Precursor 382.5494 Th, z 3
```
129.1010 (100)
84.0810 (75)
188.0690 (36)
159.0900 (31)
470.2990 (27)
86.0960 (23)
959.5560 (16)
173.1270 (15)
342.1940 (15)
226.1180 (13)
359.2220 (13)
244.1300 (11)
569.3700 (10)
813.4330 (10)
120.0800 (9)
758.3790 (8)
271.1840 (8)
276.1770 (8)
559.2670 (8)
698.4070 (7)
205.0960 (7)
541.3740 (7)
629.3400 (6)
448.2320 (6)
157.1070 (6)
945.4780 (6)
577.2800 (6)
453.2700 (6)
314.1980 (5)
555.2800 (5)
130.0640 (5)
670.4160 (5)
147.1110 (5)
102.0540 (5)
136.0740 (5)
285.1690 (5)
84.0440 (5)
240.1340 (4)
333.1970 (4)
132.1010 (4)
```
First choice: RQGKVEDKW
Probability correct: 0.99
Modified residues: none
Monoisotopic mass: 1144.5989 Da
Precursor mass error: +23.9 ppm
Explained intensity: 46%
Backbone bonds with an ion: 7 of 8
Source protein: Toll-interacting protein (TOLLIP, Q9H0E2)
Observed mass: 1144.626 Da
Identified fragments: 205.0960 -> y1, 333.1970 -> y2, 448.2320 -> y3, 577.2800 -> y4, 285.1690 -> b2, 342.1940 -> b3, 470.2990 -> b4, 569.3700 -> b5, 698.4070 -> b6, 813.4330 -> b7, 559.2670 -> y4-18, 453.2700 -> b4-17, 276.1770 -> b5-18(2+), 314.1980 -> a3, 541.3740 -> a5, 670.4160 -> a6, 84.0440 -> immonium E-18, 84.0810 -> immonium K-17, 102.0540 -> immonium E, 159.0900 -> immonium W

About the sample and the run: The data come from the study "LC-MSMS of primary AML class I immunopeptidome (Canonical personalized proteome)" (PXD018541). The sample originates from Homo sapiens. The sample: material: leukemic blasts; clinical group: acute myeloid leukemia; extract: MHC class I peptides. Digestion protocol: none (no protease). MS/MS acquired on Q Exactive HF.